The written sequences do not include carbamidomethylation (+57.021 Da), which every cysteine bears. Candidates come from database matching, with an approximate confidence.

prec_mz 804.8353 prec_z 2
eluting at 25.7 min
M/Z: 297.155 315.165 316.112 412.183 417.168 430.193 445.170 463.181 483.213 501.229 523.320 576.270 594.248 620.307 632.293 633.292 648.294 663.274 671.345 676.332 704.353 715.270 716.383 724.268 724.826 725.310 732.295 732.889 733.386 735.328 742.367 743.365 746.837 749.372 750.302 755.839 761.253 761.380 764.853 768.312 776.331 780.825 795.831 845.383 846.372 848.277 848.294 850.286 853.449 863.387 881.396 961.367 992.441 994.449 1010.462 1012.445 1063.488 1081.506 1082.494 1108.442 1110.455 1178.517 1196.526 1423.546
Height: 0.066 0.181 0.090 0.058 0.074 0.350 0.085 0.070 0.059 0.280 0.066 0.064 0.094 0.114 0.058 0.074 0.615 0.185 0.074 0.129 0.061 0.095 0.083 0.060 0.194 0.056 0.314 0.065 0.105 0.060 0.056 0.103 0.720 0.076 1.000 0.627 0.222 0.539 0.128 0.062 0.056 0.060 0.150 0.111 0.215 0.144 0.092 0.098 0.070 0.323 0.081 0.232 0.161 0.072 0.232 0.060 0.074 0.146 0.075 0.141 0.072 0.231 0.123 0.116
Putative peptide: GKEDAFISS(ph)CESAK
Posterior probability: 65%
Other candidates: GKEDAFISSCES(ph)AK (35%)
Organism: Homo sapiens
Precursor neutral mass: 1607.656 Da
Fragment ions (best match): 594.25: y5; 761.25: y6; 848.29: y7; 961.37: y8; 1108.44: y9; 1423.55: y12; 776.33: y13++; 315.17: b3; 430.19: b4; 501.23: b5; 648.29: b6; 761.38: b7; 663.27: y6-H3PO4; 750.30: y7-H3PO4; 863.39: y8-H3PO4; 1010.46: y9-H3PO4; 1081.51: y10-H3PO4; 1196.53: y11-H3PO4; 297.16: b3-H2O; 412.18: b4-H2O; 483.21: b5-H2O; 743.37: b7-H2O; 620.31: a6; 733.39: a7; 755.84: precursor-H3PO4++; 795.83: precursor-H2O++; 316.11: int. EDA; 463.18: int. EDAF

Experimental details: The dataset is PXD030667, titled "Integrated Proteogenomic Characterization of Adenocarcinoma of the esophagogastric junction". Biological source: Homo sapiens. The protease used was trypsin. Instrument = autoflex.